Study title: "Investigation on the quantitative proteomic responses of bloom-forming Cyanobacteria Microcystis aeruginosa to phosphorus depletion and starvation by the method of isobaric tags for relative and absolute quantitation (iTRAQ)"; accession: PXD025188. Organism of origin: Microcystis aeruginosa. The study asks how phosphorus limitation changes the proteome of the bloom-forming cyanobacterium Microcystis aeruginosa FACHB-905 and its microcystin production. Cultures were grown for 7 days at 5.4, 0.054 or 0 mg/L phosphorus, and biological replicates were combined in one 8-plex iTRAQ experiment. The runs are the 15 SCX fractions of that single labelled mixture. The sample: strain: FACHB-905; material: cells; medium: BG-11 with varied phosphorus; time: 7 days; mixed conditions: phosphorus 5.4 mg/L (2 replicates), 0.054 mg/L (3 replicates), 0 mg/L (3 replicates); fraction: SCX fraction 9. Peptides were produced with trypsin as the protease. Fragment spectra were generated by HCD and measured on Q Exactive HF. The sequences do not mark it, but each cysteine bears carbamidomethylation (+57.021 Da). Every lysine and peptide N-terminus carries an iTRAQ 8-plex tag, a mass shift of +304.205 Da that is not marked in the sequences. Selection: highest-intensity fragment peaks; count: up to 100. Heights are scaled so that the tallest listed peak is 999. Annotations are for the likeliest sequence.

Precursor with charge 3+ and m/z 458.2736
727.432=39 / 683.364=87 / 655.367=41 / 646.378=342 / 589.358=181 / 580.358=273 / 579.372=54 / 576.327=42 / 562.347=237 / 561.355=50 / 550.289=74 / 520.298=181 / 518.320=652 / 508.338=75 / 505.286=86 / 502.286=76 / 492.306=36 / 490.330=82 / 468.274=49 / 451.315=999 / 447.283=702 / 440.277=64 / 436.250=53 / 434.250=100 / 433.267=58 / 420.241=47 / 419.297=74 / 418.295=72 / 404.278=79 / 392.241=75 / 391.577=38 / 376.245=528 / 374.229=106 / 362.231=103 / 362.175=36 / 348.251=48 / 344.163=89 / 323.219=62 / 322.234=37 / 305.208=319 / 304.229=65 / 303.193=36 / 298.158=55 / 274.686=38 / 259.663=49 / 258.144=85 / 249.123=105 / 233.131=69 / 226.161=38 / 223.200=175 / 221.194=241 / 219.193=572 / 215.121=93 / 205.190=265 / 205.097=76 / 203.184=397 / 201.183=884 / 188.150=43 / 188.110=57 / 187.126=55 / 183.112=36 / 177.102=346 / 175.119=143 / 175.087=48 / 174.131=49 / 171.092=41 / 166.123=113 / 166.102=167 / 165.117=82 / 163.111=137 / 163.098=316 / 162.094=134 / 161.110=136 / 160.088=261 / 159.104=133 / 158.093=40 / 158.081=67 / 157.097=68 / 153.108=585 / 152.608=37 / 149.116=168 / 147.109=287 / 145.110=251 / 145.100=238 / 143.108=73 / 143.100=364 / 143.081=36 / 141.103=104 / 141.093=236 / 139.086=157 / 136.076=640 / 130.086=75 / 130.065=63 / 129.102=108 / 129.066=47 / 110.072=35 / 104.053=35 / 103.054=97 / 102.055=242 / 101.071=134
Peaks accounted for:
  102.055 imm(E)
  226.161 y1 2+
  305.208 tag ion
  348.251 a1
  376.245 b1
  447.283 b2
  451.315 y1
  490.330 a3
  518.320 b3
  562.347 y2-H2O
  580.358 y2
  589.358 b4
  646.378 b5
  727.432 y3
Possible identities:
1. AAAAGFEK [high]
PTMs: only the fixed ones
Calculated mass: 1371.7972 Da
Share of listed intensity explained: 29%
Cleavages seen: 7 of 7
Protein's organism: Microcystis aeruginosa
Residues whose order the peaks leave open: none